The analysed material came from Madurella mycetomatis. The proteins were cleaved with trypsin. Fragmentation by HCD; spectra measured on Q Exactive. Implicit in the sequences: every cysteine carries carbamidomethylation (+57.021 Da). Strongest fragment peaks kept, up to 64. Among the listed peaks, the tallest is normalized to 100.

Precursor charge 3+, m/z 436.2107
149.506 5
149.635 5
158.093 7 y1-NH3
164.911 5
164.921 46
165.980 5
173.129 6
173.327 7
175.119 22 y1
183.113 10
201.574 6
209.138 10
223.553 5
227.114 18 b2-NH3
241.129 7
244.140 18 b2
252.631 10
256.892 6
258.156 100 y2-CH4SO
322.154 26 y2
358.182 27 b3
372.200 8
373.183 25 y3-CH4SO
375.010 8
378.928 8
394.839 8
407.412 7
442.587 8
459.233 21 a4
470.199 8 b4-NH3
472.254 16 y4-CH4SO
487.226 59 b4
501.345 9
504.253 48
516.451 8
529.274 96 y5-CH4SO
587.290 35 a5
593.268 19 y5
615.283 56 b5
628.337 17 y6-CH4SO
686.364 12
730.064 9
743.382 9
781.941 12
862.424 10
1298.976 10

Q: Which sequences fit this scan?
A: SRNEQVGVDM[Oxidation]R (near certain)

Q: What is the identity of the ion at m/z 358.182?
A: m/z 358.182 is assigned as b3, that is, the first 3 residues (SRN), charge 1+.